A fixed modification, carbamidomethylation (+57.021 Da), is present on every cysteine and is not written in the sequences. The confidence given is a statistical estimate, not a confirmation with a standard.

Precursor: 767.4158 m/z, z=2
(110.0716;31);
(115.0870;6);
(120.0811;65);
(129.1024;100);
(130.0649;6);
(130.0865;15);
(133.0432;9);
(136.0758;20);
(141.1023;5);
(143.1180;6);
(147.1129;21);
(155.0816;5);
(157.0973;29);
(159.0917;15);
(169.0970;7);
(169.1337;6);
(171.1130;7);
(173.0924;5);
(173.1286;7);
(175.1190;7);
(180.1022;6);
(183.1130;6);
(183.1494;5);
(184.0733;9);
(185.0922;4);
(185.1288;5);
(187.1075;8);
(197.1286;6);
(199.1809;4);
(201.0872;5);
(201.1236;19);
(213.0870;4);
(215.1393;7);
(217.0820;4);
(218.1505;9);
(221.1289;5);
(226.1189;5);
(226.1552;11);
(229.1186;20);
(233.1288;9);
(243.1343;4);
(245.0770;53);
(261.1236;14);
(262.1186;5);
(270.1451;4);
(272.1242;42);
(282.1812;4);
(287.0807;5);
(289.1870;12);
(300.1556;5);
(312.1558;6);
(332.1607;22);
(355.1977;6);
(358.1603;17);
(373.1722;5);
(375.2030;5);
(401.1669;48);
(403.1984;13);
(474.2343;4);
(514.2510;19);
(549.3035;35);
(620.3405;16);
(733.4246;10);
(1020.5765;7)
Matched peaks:
ion	m/z
a1	129.1024
int DE	245.0770
b3	401.1669
b2	272.1242
y5	549.3035
b1	157.0973
int APY	332.1607
y1	147.1129
Y immonium	136.0758
b4	514.2510
y2-NH3	201.1236
int DEL	358.1603
y6	620.3405
y1-NH3	130.0865
int PY	261.1236
int APYA	403.1984
y3	289.1870
y7	733.4246
int PY-CO	233.1288
y2	218.1505
int AP	169.0970
y10	1020.5765
int EL-CO	215.1393
a3	373.1722
int AP-CO	141.1023
int IA	185.1288
int IAP	282.1812
int DE-CO	217.0820
int EL	243.1343
Candidate sequences: {"(carb)-IDELSSLIAPYAAK": "90%"}
Monoisotopic mass: 1532.8086 Da; Matched intensity: 64%; Cleavages seen: 10 of 13; Precursor neutral mass: 1532.817 Da; Residues whose order the peaks leave open: S5-L7, P10-Y11

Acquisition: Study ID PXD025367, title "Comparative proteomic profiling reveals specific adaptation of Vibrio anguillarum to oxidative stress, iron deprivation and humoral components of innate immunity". Conditions of this sample: organism: Vibrio anguillarum. Protease: trypsin. Fragmentation: HCD; instrument: Q Exactive.